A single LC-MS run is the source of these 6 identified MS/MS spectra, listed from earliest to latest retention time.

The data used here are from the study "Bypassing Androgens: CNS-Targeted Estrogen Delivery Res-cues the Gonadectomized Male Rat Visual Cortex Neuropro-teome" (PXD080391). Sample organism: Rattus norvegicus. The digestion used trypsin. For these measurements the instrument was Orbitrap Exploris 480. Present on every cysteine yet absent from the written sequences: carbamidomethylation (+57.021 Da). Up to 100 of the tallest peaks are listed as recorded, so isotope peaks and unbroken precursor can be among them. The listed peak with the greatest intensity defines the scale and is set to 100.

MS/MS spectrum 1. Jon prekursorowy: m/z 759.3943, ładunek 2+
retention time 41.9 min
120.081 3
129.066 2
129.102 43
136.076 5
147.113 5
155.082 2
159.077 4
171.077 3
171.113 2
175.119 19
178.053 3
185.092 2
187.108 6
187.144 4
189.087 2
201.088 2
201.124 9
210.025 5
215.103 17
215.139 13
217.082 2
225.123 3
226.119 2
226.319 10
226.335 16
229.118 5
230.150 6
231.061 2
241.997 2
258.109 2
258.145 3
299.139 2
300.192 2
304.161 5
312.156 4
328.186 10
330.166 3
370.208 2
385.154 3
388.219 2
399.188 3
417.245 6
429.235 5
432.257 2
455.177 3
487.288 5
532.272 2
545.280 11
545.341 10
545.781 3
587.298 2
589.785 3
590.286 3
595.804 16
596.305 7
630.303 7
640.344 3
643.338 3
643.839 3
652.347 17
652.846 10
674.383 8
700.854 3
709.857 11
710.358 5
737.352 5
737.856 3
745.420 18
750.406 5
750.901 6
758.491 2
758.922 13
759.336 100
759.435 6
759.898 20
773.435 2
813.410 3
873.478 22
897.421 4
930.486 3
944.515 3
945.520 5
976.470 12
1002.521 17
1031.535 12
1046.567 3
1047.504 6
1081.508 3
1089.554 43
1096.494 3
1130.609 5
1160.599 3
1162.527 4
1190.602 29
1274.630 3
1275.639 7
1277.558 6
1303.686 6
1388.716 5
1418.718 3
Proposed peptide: VDLTSEQAEKLER (99%)
Ion assignments: 175.119 -> y1; 304.161 -> y2; 417.245 -> y3; 545.341 -> y4; 674.383 -> y5; 745.420 -> y6; 873.478 -> y7; 1002.521 -> y8; 1089.554 -> y9; 545.280 -> y9 2+; 1190.602 -> y10; 595.804 -> y10 2+; 1303.686 -> y11; 652.347 -> y11 2+; 1418.718 -> y12; 709.857 -> y12 2+; 215.103 -> b2; 328.186 -> b3; 429.235 -> b4; 643.338 -> y11-H2O 2+; 700.854 -> y12-H2O 2+; 187.108 -> a2; 300.192 -> a3; 171.077 -> int(TS-H2O); 187.144 -> int(LT-CO); 189.087 -> int(TS); 201.088 -> int(AE); 201.124 -> int(DL-CO); 215.139 -> int(LT); 217.082 -> int(SE); 229.118 -> int(DL); 230.150 -> int(EK-CO); 258.109 -> int(EQ); 258.145 -> int(EK); 312.156 -> int(DLT-H2O); 330.166 -> int(DLT); 545.781 -> y9 2+ iso1; 596.305 -> y10 2+ iso1; 643.839 -> y11-H2O 2+ iso1; 652.846 -> y11 2+ iso1; 710.358 -> y12 2+ iso1
Probable second peptide in the scan: ELDDATEANEGLSR, 2+, precursor 760.35. Ions: 432.257 -> y4; 976.470 -> y9; 1047.504 -> y10; 1162.527 -> y11; 1277.558 -> y12

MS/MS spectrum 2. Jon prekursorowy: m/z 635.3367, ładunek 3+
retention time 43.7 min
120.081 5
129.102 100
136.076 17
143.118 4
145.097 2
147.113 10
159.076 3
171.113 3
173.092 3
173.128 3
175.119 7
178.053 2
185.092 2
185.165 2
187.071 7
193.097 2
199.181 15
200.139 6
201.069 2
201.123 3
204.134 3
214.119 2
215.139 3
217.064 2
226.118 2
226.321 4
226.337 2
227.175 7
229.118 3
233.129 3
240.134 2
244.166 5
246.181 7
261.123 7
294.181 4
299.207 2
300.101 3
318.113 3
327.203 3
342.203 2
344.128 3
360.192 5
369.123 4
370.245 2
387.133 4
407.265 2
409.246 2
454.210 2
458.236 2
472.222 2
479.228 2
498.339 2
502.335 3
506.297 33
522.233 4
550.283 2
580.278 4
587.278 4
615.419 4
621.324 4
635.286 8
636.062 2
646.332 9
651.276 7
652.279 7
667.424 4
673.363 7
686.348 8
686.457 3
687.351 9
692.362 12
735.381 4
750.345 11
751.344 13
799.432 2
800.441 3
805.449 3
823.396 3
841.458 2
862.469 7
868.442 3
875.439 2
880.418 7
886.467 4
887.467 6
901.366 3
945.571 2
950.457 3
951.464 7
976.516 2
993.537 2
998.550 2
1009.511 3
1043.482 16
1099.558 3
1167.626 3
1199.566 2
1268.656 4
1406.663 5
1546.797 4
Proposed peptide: AKGLKPMDSNGLADPYVK (99%)
Ion assignments: 147.113 -> y1; 246.181 -> y2; 409.246 -> y3; 506.297 -> y4; 621.324 -> y5; 692.362 -> y6; 805.449 -> y7; 862.469 -> y8; 976.516 -> y9; 1406.663 -> y13; 200.139 -> b2; 370.245 -> b4; 498.339 -> b5; 841.458 -> b8; 1099.558 -> b11; 550.283 -> b11 2+; 129.102 -> y1-H2O; 240.134 -> b3-NH3; 120.081 -> b3-H2O 2+; 299.207 -> int(KGL); 344.128 -> int(PMD); 360.192 -> int(PYV); 472.222 -> int(KPMD); 136.076 -> imm Y
Probable second peptide in the scan: EGMSIVEAM[+15.9949]ER, 2+, precursor 634.29. Ions: 175.119 -> y1; 187.071 -> b2; 318.113 -> b3; 522.233 -> y4; 651.276 -> y5; 750.345 -> y6; 950.457 -> y8

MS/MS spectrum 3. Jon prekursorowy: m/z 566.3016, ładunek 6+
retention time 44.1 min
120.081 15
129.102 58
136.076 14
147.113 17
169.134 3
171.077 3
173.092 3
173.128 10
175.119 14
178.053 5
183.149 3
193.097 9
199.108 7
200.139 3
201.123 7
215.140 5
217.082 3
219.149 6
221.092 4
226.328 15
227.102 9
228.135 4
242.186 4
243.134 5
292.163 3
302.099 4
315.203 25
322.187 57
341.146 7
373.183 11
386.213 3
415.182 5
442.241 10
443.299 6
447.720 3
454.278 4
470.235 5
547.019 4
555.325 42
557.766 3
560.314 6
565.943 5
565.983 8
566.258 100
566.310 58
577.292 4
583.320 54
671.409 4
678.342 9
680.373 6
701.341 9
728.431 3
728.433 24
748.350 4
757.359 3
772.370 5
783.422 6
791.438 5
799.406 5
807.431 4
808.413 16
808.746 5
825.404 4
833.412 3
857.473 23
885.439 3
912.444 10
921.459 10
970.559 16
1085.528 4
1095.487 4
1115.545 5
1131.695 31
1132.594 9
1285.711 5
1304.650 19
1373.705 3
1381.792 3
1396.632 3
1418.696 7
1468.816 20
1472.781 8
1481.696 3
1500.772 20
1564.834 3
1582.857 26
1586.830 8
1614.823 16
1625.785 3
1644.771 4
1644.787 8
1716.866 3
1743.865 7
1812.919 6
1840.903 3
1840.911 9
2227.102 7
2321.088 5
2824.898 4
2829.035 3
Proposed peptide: TDRPLPENPYHSRPRPEPSPVIEGDLKPAK (90%)
Ion assignments: 147.113 -> y1; 315.203 -> y3; 443.299 -> y4; 671.409 -> y6; 728.431 -> y7; 857.473 -> y8; 970.559 -> y9; 217.082 -> b2; 373.183 -> b3; 470.235 -> b4; 583.320 -> b5; 292.163 -> b5 2+; 680.373 -> b6; 2227.102 -> b19; 808.413 -> b21 3+; 129.102 -> y1-H2O; 200.139 -> y2-H2O; 201.123 -> y2-NH3; 1614.823 -> b29-H2O 2+; 442.241 -> a4; 555.325 -> a5; 302.099 -> int(EGD); 341.146 -> int(PEN); 415.182 -> int(IEGD); 136.076 -> imm Y; 808.746 -> b21 3+ iso1

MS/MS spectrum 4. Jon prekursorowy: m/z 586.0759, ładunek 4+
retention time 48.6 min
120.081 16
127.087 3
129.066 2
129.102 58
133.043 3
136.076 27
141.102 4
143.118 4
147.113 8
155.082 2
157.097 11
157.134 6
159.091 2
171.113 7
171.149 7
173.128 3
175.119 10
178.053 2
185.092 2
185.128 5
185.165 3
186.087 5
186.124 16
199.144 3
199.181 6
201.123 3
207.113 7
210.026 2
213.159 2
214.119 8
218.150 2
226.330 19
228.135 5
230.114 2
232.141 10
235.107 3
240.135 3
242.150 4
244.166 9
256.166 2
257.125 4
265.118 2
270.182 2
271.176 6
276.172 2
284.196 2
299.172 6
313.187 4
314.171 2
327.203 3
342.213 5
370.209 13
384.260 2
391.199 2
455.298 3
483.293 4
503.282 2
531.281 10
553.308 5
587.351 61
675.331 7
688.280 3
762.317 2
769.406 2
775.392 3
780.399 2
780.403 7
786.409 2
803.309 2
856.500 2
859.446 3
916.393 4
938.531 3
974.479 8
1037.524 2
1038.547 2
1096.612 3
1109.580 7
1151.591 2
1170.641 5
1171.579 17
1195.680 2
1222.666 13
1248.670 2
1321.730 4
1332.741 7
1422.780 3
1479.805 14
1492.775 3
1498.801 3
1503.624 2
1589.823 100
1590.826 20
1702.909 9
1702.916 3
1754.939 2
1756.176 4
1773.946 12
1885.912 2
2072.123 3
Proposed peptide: GVLGGALAIPCHVHHLRPPPSR (99%)
Ion assignments: 175.119 -> y1; 553.308 -> y5; 1096.612 -> y9; 1195.680 -> y10; 1332.741 -> y11; 1492.775 -> y12; 1589.823 -> y13; 1702.909 -> y14; 1773.946 -> y15; 2072.123 -> y19; 157.097 -> b2; 270.182 -> b3; 327.203 -> b4; 786.409 -> y13-H2O 2+; 129.102 -> a2; 186.087 -> int(GGA); 228.135 -> int(LGG); 242.150 -> int(GAL); 256.166 -> int(ALA); 299.172 -> int(LGGA); 313.187 -> int(GALA); 133.043 -> imm C(cam); 1590.826 -> y13 iso1
Probable second peptide in the scan: FKDPNCVGTVLASRPHTLDGR, 4+, precursor 585.80. Ions: 232.141 -> y2; 276.172 -> b2; 391.199 -> b3; 1038.547 -> y9; 1109.580 -> y10; 1222.666 -> y11; 1321.730 -> y12; 1422.780 -> y13; 1479.805 -> y14

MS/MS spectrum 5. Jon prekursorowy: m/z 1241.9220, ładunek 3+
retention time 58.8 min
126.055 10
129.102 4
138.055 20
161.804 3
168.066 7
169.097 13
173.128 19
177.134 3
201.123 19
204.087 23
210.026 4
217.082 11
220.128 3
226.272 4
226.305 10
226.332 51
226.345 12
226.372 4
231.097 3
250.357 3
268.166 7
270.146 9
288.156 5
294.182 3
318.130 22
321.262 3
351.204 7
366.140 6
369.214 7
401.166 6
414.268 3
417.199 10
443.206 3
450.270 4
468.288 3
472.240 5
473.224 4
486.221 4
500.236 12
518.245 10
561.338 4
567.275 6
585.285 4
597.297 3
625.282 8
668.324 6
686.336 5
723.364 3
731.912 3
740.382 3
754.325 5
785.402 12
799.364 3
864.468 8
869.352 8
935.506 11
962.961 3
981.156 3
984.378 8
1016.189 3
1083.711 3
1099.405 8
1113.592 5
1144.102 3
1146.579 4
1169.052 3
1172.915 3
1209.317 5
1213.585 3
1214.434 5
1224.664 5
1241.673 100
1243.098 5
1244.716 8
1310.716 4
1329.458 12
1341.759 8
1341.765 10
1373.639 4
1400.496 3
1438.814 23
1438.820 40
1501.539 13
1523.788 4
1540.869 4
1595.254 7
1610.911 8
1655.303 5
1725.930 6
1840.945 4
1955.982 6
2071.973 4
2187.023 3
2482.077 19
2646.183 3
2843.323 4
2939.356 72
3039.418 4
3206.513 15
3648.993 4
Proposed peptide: TVSETPAVPPVSEDEDDDDDATPPPVIAPRPEHTK (90%)
Ion assignments: 864.468 -> y7; 935.506 -> y8; 1244.716 -> y11; 1341.765 -> y12; 1438.814 -> y13; 1610.911 -> y15; 1725.930 -> y16; 1840.945 -> y17; 1955.982 -> y18; 2646.183 -> y24; 2939.356 -> y27; 3206.513 -> y30; 201.123 -> b2; 288.156 -> b3; 417.199 -> b4; 518.245 -> b5; 686.336 -> b7; 785.402 -> b8; 129.102 -> y1-H2O; 1595.254 -> y30-NH3 2+; 270.146 -> b3-H2O; 500.236 -> b5-H2O; 668.324 -> b7-H2O; 173.128 -> a2; 268.166 -> int(PAV); 294.182 -> int(VPP); 318.130 -> int(SET); 369.214 -> int(TPAV); 561.338 -> int(PAVPPV); 625.282 -> int(PPVSED)

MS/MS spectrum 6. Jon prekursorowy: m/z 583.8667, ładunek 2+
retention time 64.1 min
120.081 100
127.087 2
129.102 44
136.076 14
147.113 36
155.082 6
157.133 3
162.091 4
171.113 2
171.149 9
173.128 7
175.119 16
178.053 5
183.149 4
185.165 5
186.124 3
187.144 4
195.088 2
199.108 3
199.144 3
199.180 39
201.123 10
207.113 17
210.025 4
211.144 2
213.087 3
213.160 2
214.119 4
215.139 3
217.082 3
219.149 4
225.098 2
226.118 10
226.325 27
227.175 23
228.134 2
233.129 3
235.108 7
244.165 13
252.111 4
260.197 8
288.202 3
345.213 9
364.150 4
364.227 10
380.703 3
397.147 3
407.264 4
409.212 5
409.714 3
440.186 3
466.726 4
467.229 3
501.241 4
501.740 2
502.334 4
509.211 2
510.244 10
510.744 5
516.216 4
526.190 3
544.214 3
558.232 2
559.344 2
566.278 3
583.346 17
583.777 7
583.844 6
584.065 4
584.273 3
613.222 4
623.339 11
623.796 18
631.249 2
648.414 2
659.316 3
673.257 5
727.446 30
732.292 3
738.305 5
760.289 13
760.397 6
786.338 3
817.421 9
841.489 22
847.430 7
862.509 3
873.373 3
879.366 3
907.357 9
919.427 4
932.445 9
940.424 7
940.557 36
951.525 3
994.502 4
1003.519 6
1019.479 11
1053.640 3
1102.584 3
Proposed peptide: IIVNPQTILR (99%)
Ion assignments: 175.119 -> y1; 288.202 -> y2; 502.334 -> y4; 727.446 -> y6; 364.227 -> y6 2+; 841.489 -> y7; 940.557 -> y8; 1053.640 -> y9; 227.175 -> b2; 862.509 -> b8-NH3; 199.180 -> a2